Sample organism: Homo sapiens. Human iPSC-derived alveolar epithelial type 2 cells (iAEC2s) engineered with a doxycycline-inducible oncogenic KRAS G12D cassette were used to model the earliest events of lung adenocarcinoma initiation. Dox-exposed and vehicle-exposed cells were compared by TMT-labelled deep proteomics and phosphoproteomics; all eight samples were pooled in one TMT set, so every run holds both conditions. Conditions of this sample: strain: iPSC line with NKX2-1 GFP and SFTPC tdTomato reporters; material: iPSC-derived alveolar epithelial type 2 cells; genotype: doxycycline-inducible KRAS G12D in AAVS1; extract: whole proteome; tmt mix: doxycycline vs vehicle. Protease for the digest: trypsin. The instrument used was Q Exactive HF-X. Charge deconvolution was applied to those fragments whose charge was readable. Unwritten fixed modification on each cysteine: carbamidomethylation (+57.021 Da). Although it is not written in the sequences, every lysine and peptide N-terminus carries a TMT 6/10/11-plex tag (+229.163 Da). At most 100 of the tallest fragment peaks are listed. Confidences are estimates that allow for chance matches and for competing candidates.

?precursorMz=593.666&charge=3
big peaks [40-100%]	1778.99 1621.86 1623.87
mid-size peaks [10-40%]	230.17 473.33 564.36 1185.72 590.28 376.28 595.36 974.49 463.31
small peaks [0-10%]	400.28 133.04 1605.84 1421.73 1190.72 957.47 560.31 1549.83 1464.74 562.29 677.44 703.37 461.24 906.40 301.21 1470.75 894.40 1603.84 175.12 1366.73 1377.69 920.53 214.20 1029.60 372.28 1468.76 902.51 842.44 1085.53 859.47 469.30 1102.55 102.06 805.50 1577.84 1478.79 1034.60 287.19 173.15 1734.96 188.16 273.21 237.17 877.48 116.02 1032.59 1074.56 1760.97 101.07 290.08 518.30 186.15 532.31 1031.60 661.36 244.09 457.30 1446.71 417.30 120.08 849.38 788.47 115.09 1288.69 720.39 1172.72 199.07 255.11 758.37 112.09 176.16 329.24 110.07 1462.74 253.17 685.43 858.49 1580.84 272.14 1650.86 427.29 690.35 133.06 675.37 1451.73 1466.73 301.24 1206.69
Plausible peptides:
1. ACEIRDQITSK (99%)
Calculated mass: 1777.9762 Da
Bond coverage: 10 of 10
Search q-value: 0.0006
Species: Homo sapiens
Neutral mass: 1777.976 Da
Identified fragments:
376.28	y1
463.31	y2
564.36	y3
677.44	y4
805.50	y5
920.53	y6
595.36	y8++
1478.79	y10
301.21	b1
461.24	b2
590.28	b3
703.37	b4
859.47	b5
974.49	b6
1102.55	b7
788.47	y5-NH3
902.51	y6-H2O
842.44	b5-NH3
957.47	b6-NH3
1085.53	b7-NH3
273.21	a1
562.29	a3
675.37	a4
1074.56	a7
1778.99	parent
101.07	immonium Q
102.06	immonium E
112.09	immonium R-NH3
133.04	immonium C(cam)
230.17	cleaved tag